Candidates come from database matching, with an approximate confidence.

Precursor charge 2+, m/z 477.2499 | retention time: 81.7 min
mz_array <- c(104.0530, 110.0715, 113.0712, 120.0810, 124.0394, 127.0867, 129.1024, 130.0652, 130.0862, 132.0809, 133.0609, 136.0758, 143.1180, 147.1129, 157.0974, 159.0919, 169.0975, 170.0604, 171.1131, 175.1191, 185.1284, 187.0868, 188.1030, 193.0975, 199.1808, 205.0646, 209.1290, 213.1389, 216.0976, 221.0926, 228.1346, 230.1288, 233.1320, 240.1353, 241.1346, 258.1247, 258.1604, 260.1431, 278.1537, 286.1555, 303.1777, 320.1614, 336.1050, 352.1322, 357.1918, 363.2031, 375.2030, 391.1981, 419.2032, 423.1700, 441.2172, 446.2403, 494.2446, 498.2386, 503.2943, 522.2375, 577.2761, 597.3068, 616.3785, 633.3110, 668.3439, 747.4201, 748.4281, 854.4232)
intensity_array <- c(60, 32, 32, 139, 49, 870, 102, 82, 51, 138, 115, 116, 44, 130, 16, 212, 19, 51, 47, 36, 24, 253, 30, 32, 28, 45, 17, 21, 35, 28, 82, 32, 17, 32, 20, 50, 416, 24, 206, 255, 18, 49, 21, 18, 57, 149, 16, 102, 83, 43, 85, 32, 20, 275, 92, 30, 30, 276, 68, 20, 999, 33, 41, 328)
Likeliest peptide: VWAVGYMK (prob. 99%)
Mods: none | Mass error: +1.2 ppm | Share of listed intensity explained: 61% | Backbone bonds with an ion: 7 of 7 | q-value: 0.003
Ion assignments: {"147.1129": "y1", "278.1537": "y2", "441.2172": "y3", "498.2386": "y4", "597.3068": "y5", "668.3439": "y6", "854.4232": "y7", "286.1555": "b2", "357.1918": "b3", "129.1024": "y1-18", "130.0862": "y1-17", "260.1431": "y2-18", "419.2032": "y7-17(2+)", "258.1604": "a2", "143.1180": "int AV-28", "157.0974": "int VG", "171.1131": "int AV", "193.0975": "int GY-28", "221.0926": "int GY", "228.1346": "int AVG", "230.1288": "int WA-28", "258.1247": "int WA", "320.1614": "int VGY", "352.1322": "int GYM", "391.1981": "int AVGY", "104.0530": "immonium M", "136.0758": "immonium Y", "159.0919": "immonium W"}

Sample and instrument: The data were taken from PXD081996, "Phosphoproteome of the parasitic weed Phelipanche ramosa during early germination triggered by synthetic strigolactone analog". The study examines protein phosphorylation changes in conditioned seeds of the root parasitic weed branched broomrape during early germination induced by the synthetic strigolactone analog rac-GR24. Conditioned seeds were treated with GR24 or water for 30 min and 6 h, and peptides before and after phosphopeptide enrichment were profiled. Only one run is deposited here. Sample details: organism: Phelipanche ramosa; material: seeds. Enzyme: trypsin. The peptide ions were fragmented by HCD; the mass spectrometer was Orbitrap Exploris 240.